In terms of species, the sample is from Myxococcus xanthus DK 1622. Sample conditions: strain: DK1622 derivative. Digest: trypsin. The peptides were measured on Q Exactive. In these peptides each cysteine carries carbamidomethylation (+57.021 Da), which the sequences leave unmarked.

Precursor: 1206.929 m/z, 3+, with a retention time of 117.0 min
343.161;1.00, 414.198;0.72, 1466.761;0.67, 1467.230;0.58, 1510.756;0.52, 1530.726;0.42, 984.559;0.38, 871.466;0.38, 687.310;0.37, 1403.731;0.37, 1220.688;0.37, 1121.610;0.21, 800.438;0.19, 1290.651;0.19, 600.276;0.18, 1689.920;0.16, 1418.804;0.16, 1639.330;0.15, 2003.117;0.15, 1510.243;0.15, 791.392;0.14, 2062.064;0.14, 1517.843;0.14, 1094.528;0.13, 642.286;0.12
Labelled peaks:
343.161	b3
414.198	b4
600.276	b5
687.310	b6
800.438	y8
871.466	y9
984.559	y10
1121.610	y11
1220.688	y12
1418.804	y14
1466.761	y29(2+)
1510.243	y30(2+)
1689.920	y17
2003.117	y20
Peptide matches:
1. NEVAWSPDTGEVDTDALEGVDVVVHLAGVNVAGQR: strong, 90%
PTMs: none
Share of listed intensity explained: 64%
Bonds covered: 12 of 34
From protein: Uncharacterized protein (MXAN_1546, Q1DC25)
Species: Myxococcus xanthus
Precursor neutral mass: 3617.765 Da
Stretches of unproven order: N1-V3, P7-D15, A16-E18, G19-D21, G28-R35